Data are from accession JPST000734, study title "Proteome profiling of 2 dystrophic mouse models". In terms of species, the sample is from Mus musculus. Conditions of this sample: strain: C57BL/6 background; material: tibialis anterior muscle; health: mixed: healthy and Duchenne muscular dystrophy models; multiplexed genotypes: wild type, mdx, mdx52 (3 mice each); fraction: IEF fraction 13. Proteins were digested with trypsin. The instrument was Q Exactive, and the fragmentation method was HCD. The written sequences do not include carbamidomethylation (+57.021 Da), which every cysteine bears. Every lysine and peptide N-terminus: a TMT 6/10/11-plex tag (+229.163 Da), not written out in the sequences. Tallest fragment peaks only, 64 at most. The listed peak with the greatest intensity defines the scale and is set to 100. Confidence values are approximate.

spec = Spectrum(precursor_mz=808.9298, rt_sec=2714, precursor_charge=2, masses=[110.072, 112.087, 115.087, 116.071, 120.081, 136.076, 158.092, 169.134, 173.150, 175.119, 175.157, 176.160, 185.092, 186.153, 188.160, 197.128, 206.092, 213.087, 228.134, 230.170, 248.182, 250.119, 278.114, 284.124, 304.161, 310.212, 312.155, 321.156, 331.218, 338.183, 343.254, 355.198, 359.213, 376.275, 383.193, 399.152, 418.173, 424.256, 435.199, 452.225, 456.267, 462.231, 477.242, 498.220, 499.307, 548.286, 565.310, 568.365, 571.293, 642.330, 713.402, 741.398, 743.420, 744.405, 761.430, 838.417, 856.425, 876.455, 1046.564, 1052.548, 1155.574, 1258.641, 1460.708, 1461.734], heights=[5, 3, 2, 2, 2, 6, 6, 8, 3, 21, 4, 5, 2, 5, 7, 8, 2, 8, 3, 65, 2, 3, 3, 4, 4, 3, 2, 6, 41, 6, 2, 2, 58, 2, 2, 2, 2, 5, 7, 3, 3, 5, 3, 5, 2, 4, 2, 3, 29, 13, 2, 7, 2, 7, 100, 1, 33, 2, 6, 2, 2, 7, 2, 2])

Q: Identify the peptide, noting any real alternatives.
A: EPDAVDPVLNYR
Estimated probability: 0.99
Alternative assignments: none

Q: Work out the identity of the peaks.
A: y6 at 761.430 | whole tag at 230.170 | b1 at 359.213 | a1 at 331.218 | b6 at 856.425 | b3 at 571.293 | y1 at 175.119 | b4 at 642.330 | int. PV at 197.128 | int. PV-CO at 169.134 | int. PD at 213.087 | y11 at 1258.641 | y3-NH3 at 435.199 | b5 at 741.398 | y6-NH3 at 744.405 | y2-NH3 at 321.156 | immonium Y at 136.076 | y9 at 1046.564 | y2 at 338.183 | y1-NH3 at 158.092 | int. PVLN at 424.256 | int. PDAVD at 498.220 | int. PDA at 284.124 | y4-NH3 at 548.286 | y3 at 452.225 | immonium R-NH3 at 112.087 | int. PVL at 310.212 | int. NY-CO at 250.119 | b2 at 456.267 | int. NY at 278.114 | int. LN at 228.134 | y7 at 876.455 | y4 at 565.310 | a5 at 713.402 | b8 at 1052.548 | int. PD-CO at 185.092 | int. PDAV at 383.193 | int. VDP at 312.155 | b6-H2O at 838.417

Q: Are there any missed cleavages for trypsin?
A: None.